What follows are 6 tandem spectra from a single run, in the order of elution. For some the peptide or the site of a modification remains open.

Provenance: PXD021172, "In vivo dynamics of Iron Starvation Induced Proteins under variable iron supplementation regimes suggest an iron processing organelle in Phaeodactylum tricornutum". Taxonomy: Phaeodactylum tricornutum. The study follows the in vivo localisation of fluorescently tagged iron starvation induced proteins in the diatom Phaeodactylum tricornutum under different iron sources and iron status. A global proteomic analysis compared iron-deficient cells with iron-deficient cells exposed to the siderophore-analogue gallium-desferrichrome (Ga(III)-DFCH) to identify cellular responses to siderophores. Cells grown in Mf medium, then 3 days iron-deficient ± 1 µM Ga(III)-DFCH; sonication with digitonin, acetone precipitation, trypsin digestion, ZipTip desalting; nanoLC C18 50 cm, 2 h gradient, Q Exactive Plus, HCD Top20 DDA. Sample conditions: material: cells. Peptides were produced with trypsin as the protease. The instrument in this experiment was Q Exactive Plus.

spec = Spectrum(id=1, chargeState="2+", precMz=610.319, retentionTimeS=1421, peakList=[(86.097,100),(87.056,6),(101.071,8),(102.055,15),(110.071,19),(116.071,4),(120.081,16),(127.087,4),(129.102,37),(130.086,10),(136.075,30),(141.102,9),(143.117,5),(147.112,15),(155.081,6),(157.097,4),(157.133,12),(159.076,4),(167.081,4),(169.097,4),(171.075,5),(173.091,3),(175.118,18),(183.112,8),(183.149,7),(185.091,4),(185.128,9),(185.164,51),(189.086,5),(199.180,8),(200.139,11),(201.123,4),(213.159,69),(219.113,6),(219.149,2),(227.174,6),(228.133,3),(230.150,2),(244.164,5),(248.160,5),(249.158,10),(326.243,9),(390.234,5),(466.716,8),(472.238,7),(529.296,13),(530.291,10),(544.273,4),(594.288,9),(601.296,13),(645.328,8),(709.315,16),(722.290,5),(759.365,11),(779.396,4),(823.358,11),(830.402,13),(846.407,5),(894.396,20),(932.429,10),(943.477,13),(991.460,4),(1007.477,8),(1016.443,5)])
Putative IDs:
- VLIANN[Deamidated]GM[Oxidation]AATK 99%
Peak labels:
86.10 immonium L/I
87.06 immonium N
129.10 y1-H2O+
130.09 y1-NH3+
147.11 y1+
155.08 int. AT-H2O
157.13 int. IA-CO
173.09 int. AT
185.13 int. IA
185.16 a2+
199.18 int. LI-CO
213.16 b2+
227.17 int. LI
230.15 y2-H2O+
248.16 y2+
326.24 b3+
390.23 y4+
530.29 y6-CH4SO+
594.29 y6+
709.32 y7+
759.37 y8-CH4SO+
823.36 y8+
830.40 b8+
894.40 y9+
943.48 y10-CH4SO+
1007.48 y10+

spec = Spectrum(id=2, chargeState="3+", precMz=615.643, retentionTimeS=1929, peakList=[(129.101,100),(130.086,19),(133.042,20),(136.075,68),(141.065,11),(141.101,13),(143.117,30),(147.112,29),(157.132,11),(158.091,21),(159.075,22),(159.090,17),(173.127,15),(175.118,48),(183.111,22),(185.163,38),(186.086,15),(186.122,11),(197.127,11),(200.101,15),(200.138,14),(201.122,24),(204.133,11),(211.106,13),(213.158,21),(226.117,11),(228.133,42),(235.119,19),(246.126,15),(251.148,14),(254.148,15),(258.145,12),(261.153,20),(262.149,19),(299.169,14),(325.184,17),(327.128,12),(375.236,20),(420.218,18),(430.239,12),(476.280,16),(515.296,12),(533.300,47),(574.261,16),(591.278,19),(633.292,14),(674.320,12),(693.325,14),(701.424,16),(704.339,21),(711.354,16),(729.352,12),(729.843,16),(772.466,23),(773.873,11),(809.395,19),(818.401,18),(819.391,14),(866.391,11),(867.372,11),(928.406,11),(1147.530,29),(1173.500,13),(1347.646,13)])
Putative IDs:
- INAAQSLGEEKAWE[Carbamidomethyl]NK 70%
Peak labels:
129.10 y1-H2O+
130.09 y1-NH3+
147.11 y1+
159.09 immonium W
200.14 a2+
211.11 b2-NH3+
228.13 b2+
258.15 int. SLG
261.15 y2+
299.17 b3+
633.29 y4+
674.32 y11++
729.35 y12-H2O++
729.84 y12-NH3++
773.87 y13++
809.40 y14++
1147.53 y9+
1347.65 y11+

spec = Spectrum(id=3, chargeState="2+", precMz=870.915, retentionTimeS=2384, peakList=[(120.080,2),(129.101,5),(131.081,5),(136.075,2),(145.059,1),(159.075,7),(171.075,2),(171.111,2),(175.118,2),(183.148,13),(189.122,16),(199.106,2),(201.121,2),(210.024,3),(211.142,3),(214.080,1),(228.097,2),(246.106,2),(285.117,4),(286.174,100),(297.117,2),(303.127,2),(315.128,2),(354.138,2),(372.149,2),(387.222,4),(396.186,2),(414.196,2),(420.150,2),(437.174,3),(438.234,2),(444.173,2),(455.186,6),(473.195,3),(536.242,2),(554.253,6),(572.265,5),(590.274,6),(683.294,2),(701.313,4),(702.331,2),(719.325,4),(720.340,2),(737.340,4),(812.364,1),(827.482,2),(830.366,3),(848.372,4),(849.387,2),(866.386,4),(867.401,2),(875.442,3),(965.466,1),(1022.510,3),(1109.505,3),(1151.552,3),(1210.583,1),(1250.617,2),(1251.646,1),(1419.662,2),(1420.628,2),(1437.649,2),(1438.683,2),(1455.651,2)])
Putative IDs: no confident match

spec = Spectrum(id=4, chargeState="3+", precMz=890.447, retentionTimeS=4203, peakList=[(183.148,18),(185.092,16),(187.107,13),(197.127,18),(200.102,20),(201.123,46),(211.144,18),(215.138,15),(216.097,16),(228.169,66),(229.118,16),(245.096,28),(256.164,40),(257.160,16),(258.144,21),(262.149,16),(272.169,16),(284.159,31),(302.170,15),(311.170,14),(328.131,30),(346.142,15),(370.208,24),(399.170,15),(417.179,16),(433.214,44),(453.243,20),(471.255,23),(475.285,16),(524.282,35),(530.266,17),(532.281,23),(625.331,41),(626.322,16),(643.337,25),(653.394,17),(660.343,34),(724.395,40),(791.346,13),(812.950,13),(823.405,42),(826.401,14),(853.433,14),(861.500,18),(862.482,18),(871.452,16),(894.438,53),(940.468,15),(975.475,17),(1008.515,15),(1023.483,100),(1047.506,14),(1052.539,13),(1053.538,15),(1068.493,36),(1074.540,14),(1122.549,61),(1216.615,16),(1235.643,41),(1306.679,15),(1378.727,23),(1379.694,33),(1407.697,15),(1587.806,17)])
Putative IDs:
- [Carbamidomethyl]-VVNTATVEFPM[Oxidation]TALVEAYQVGNSR 65%
- [Carbamidomethyl]-VVNTATVEFP[Oxidation]MTALVEAYQVGNSR 5%
Peak labels, taking the likeliest candidate:
201.12 int. TV
216.10 int. NT
228.17 a2+
229.12 int. VE
245.10 int. PM[Oxidation]
256.16 b2+
262.15 y2+
328.13 int. PM[Oxidation]T-H2O
346.14 int. PM[Oxidation]T
370.21 b3+
417.18 int. PM[Oxidation]TA
433.21 y4+
453.24 b4-H2O+
471.26 b4+
524.28 b5-H2O+
530.27 int. PM[Oxidation]TAL
532.28 y5+
625.33 b6-H2O+
626.32 b6-NH3+
643.34 b6+
660.34 y6+
724.40 b7-H2O+
823.41 y7+
826.40 y15++
853.43 b8-H2O+
871.45 b8+
894.44 y8+
1023.48 y9+
1122.55 y10+
1235.64 y11+
1306.68 y12+
1407.70 y13+
1587.81 y15-CH4SO+

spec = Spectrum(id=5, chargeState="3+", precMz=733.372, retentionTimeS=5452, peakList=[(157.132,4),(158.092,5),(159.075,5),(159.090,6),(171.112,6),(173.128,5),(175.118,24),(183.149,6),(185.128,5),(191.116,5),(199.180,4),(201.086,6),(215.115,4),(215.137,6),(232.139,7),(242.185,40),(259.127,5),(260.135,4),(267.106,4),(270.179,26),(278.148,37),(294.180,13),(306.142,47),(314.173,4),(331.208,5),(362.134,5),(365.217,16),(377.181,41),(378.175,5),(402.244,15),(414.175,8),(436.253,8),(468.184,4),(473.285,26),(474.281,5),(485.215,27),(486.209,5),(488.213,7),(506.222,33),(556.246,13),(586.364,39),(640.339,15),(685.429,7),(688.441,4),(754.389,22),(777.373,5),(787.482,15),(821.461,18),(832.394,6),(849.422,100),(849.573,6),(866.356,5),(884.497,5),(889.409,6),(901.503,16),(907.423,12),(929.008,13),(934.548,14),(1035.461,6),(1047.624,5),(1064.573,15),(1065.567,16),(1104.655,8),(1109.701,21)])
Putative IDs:
- [Carbamidomethyl]-VLFSDGTEEVYDTVLAAVGR 70%
Peak labels:
158.09 y1-NH3+
175.12 y1+
215.12 y2-NH3+
232.14 y2+
242.19 a2+
270.18 b2+
331.21 y3+
402.24 y4+
473.29 y5+
586.36 y6+
685.43 y7+
777.37 b7+
901.50 y9+
1035.46 b9+
1064.57 y10+
1065.57 y10+ isotope

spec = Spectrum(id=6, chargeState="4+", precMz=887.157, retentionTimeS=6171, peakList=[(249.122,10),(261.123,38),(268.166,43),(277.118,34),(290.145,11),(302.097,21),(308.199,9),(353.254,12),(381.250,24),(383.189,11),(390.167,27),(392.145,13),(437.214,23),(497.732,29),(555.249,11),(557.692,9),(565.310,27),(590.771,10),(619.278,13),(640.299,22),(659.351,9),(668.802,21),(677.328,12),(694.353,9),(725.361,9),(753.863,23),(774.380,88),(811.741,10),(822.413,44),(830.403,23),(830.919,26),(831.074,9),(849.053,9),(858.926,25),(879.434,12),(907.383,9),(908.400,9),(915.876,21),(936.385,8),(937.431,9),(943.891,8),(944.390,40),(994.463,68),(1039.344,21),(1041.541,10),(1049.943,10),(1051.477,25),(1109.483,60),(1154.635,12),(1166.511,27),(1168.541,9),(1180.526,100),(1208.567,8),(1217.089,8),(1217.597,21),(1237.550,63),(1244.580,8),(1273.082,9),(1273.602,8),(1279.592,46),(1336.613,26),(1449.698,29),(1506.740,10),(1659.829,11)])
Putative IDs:
- WFTFSPAKNALDAGQ[Deamidated]DAVEAGSTAPGTMSSAESDK 15%
- WFTFSPAKNALDAGQDAVEAGSTAPGTMSSAESDK with an M+1 precursor 15%
Peak labels, taking the likeliest candidate:
555.25 y11++
590.77 y12++
725.36 b13++
753.86 b14++
1109.48 y11+
1180.53 y12+
1449.70 b13+
1506.74 b14+